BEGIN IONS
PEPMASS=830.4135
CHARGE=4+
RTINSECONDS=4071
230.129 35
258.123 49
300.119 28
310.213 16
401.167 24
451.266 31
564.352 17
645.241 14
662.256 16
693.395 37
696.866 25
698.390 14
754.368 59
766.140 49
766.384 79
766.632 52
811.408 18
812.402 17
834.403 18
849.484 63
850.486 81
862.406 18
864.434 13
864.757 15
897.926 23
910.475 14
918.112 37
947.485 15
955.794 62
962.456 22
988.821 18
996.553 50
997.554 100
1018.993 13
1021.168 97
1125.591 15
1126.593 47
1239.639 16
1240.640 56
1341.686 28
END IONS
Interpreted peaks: 811.41 y7; 910.48 y8 +V; 754.37 y13^2+; 862.41 y15^2+ +SE; 897.93 y16^2+ +A; 962.46 y17^2+ +E; 1018.99 y18^2+ +L; 918.11 y24^3+; 955.79 y25^3+ +I; 988.82 y26^3+ +V; 1021.17 y27^3+ +P; 766.14 y27^4+; 258.12 b2 +AW; 698.39 b12^2+; 230.13 a2; 310.21 internal PVI; 401.17 internal EVGD; 766.38 y27^4+ M+1; 766.63 y27^4+ M+2
Sequence: AWPVISEEIEKLEASEPESHFVHVEVGDR, highly likely, 90%
Mods: none
Precursor mass error: +1.3 ppm
Matched intensity: 50%
Cleavages seen: 11 of 28
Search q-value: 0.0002
Neutral mass: 3317.625 Da
Order not fixed by the main ion series: A1-W2, S6-K11, S15-E16, P17-F21, H23-R29

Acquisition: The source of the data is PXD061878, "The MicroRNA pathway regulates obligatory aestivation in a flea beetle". The sample derives from Psylliodes chrysocephalus. Recorded for this sample: material: whole body, adult females (pool of 4). Protease used: trypsin. MS instrument: Q Exactive | fragmentation: HCD.